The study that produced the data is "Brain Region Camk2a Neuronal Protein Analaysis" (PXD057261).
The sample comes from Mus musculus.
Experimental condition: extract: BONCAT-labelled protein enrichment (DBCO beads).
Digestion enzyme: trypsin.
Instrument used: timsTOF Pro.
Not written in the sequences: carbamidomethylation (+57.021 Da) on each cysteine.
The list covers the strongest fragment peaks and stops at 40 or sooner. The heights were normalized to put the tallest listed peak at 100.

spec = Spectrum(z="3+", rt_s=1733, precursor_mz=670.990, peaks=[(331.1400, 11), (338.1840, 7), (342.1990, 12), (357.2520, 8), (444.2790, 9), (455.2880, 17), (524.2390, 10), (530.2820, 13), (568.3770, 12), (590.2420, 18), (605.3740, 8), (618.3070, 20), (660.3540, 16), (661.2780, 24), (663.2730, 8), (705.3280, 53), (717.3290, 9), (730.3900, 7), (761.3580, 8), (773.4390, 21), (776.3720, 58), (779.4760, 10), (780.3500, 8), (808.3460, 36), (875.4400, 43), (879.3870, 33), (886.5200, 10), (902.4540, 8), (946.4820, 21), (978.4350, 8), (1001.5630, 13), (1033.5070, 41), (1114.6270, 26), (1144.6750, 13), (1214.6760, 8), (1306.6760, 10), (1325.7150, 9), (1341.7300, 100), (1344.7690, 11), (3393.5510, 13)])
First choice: MQCVAAFAVSAVASQWER
Est. probability: 99%
Theoretical neutral mass: 2009.9452 Da
Species: Mus musculus
Neutral mass: 2009.948 Da
Order taken from the database: M1-A5, Q15-R18
Peak assignments: y4 (618.3070), y5 (705.3280), y6 (776.3720), y7 (875.4400), y8 (946.4820), y9 (1033.5070), b5 (590.2420), b6 (661.2780), b7 (808.3460), b8 (879.3870), b9 (978.4350), a7 (780.3500)
Further peaks fit a co-eluting peptide: IILDLISESPIK (2+), giving y3 (357.2520), y4 (444.2790), b4 (455.2880), y6 (660.3540), y7 (773.4390), y8 (886.5200)